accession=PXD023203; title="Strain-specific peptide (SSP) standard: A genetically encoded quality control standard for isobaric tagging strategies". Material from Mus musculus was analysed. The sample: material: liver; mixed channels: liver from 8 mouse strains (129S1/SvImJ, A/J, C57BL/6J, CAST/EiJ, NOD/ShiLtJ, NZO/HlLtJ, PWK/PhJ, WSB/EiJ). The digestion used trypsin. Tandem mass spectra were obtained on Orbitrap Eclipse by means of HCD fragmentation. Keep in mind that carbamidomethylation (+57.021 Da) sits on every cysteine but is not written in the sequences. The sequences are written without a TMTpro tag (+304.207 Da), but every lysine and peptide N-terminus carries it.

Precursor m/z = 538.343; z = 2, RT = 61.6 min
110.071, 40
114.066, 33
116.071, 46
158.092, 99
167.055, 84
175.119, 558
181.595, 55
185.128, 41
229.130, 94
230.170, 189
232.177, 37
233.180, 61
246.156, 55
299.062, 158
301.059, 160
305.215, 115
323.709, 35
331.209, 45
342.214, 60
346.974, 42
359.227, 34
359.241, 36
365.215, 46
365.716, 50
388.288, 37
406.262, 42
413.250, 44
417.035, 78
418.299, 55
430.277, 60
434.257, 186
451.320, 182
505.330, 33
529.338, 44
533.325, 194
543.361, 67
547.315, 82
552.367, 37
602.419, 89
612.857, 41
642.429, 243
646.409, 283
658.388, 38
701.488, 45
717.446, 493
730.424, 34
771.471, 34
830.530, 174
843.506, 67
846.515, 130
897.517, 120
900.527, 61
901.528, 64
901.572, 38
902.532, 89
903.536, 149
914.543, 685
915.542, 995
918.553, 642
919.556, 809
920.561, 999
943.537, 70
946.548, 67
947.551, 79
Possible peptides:
  EVLALAR (98%)
Mods: only the fixed ones; Chemical formula: C42[13C]7H87N11[15N]2O13; Cleavages seen: 6 of 6; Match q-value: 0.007; Measured neutral mass: 1074.671 Da; Residues the ladder does not order: none
Interpreted peaks:
110.071, 40 <n/a>
114.066, 33 <n/a>
116.071, 46 <n/a>
158.092, 99 <y1-17>
167.055, 84 <n/a>
175.119, 558 <y1>
181.595, 55 <n/a>
185.128, 41 <n/a>
229.130, 94 <y2-17>
230.170, 189 <n/a>
232.177, 37 <n/a>
233.180, 61 <n/a>
246.156, 55 <y2>
299.062, 158 <n/a>
301.059, 160 <n/a>
305.215, 115 <intact tag>
323.709, 35 <n/a>
331.209, 45 <n/a>
342.214, 60 <y3-17>
346.974, 42 <n/a>
359.227, 34 <n/a>
359.241, 36 <y3>
365.215, 46 <n/a>
365.716, 50 <n/a>
388.288, 37 <n/a>
406.262, 42 <a1>
413.250, 44 <y4-17>
417.035, 78 <n/a>
418.299, 55 <n/a>
430.277, 60 <y4>
434.257, 186 <b1>
451.320, 182 <n/a>
505.330, 33 <a2>
529.338, 44 <prec-18^2>
533.325, 194 <b2>
543.361, 67 <y5>
547.315, 82 <n/a>
552.367, 37 <n/a>
602.419, 89 <n/a>
612.857, 41 <n/a>
642.429, 243 <y6>
646.409, 283 <b3>
658.388, 38 <n/a>
701.488, 45 <n/a>
717.446, 493 <b4>
730.424, 34 <n/a>
771.471, 34 <n/a>
830.530, 174 <b5>
843.506, 67 <n/a>
846.515, 130 <n/a>
897.517, 120 <n/a>
900.527, 61 <n/a>
901.528, 64 <n/a>
901.572, 38 <b6>
902.532, 89 <n/a>
903.536, 149 <n/a>
914.543, 685 <n/a>
915.542, 995 <n/a>
918.553, 642 <n/a>
919.556, 809 <n/a>
920.561, 999 <n/a>
943.537, 70 <n/a>
946.548, 67 <n/a>
947.551, 79 <n/a>